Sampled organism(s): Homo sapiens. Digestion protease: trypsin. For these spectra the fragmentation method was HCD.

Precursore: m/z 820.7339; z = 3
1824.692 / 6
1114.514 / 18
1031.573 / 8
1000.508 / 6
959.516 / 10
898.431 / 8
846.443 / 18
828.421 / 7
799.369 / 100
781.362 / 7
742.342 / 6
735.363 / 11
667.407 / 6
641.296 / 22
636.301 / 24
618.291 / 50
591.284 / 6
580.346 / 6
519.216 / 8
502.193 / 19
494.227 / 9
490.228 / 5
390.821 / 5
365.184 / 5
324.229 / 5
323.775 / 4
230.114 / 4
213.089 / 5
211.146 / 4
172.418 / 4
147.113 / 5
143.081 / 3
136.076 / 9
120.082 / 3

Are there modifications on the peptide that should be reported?
Yes. On the peptide: oxidation on M21.

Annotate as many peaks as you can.
147.113 [y1] | 365.184 [y3] | 494.227 [y4] | 641.296 [y5] | 742.342 [y6] | 799.369 [y7] | 898.431 [y8] | 1114.514 [y10] | 230.114 [b2] | 636.301 [b6] | 846.443 [b8] | 959.516 [b9] | 735.363 [y7-CH4SO] | 781.362 [y7-H2O] | 213.089 [b2-NH3] | 519.216 [b5-H2O] | 618.291 [b6-H2O] | 828.421 [b8-H2O] | 143.081 [int AA] | 211.146 [int PI] | 324.229 [int PII] | 580.346 [int PIIAAN] | 120.082 [immonium F] | 136.076 [immonium Y]

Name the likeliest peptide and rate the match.
QTYSGVPIIAANMDTVGTFEM[Oxidation]AK
P(correct): 0.99

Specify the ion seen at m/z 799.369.
The ion at m/z 799.369 is y7, corresponding to the last 7 residues (GTFEMAK), charge 1+.